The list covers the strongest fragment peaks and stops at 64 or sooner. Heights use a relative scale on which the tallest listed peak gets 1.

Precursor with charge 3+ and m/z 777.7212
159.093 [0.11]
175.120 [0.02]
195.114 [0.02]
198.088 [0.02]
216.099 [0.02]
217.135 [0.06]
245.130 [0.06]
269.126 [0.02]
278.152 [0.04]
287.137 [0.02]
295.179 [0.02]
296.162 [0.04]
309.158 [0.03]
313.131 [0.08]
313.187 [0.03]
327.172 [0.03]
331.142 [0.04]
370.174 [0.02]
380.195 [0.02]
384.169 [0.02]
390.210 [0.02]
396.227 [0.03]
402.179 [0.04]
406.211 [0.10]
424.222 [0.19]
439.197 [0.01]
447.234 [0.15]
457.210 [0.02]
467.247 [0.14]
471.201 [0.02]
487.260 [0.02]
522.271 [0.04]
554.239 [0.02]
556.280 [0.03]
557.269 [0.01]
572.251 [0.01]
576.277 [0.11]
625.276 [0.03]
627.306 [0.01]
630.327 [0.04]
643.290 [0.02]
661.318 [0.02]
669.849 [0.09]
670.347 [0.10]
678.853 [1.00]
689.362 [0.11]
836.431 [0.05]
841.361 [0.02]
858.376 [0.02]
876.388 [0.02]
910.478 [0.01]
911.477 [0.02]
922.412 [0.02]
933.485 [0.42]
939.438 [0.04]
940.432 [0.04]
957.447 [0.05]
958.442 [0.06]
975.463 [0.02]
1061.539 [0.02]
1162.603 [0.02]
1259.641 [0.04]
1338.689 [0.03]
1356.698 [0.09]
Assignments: 175.12 [y1 +R], 390.21 [y4 +GGT], 447.23 [y5 +G], 576.28 [y6 +E], 689.36 [y7 +L], 836.43 [y8 +F], 933.49 [y9 +P], 467.25 [y9++], 1061.54 [y10 +Q], 1259.64 [y12 +PT], 630.33 [y12++], 1356.70 [y13 +P], 678.85 [y13++], 331.14 [b3 +GSW], 402.18 [b4 +A], 876.39 [b9], 975.46 [b10 +V], 522.27 [y10-H2O++], 1338.69 [y13-H2O], 669.85 [y13-H2O++], 313.13 [b3-H2O], 384.17 [b4-H2O], 471.20 [b5-H2O], 572.25 [b6-H2O], 643.29 [b7-H2O], 858.38 [b9-H2O], 957.45 [b10-H2O], 195.11 [internal-PP], 198.09 [internal-NT-H2O], 216.10 [internal-NT], 217.14 [internal-PF-CO], 245.13 [internal-PF], 269.13 [internal-TAN-H2O], 278.15 [internal-PPT-H2O], 287.14 [internal-TAN], 296.16 [internal-PPT], 424.22 [internal-PPTQ], 487.26 [internal-PFLE], 159.09 [immonium W], 670.35 [y13-H2O++ isotope]
Call: GSWASTANTVPPTQPFLEGGGTR (99%)
PTMs: none
Molecular formula: C102H155N29O34
Monoisotopic mass: 2330.1291 Da
Mass error: +5.4 ppm
Explained intensity: 84%
Backbone bonds with an ion: 13 of 22
Protein: PDCD10 and GCKIII kinases-associated protein 1 (PGCKA1, Q8IY42)
Organism: Homo sapiens
Neutral mass: 2330.142 Da
Residues whose order the peaks leave open: G1-W3, S5-T9, P12-T13, G20-T22

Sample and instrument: The sample analysed here came from Homo sapiens. Digestion protease: trypsin. These are HCD spectra.